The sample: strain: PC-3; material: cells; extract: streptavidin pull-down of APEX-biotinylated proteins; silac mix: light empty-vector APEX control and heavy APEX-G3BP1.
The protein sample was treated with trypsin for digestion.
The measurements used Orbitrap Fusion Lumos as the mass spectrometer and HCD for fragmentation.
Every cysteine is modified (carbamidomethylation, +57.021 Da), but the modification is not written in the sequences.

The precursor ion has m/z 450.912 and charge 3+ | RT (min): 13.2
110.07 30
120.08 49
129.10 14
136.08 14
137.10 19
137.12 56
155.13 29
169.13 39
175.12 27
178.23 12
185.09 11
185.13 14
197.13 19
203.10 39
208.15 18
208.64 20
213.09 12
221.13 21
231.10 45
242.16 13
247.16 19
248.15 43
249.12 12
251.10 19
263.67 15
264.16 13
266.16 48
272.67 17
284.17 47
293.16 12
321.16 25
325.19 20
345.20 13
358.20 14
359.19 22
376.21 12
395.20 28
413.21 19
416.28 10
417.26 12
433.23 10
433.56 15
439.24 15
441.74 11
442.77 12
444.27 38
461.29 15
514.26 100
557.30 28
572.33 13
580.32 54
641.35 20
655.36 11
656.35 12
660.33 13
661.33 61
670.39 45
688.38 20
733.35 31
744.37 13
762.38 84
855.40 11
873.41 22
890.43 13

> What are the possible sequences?
QK[Label:13C(6)15N(2)]PVQTFTEEK[Label:13C(6)15N(2)]
Certainty: very high

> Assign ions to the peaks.
155.13 (y1) | 284.17 (y2) | 413.21 (y3) | 514.26 (y4) | 661.33 (y5) | 762.38 (y6) | 890.43 (y7) | 461.29 (b4) | 137.12 (y1-H2O) | 266.16 (y2-H2O) | 395.20 (y3-H2O) | 249.12 (y4-NH3^2) | 744.37 (y6-H2O) | 873.41 (y7-NH3) | 247.16 (b2-H2O) | 248.15 (b2-NH3) | 345.20 (b3-NH3) | 444.27 (b4-NH3) | 572.33 (b5-NH3) | 169.13 (internal-PV-CO) | 197.13 (internal-PV) | 203.10 (internal-TE-CO) | 213.09 (internal-TE-H2O) | 231.10 (internal-TE) | 325.19 (internal-PVQ) | 120.08 (imm(F))

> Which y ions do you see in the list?
y1, y2, y3, y4, y5, y6 and y7.

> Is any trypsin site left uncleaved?
Zero missed sites.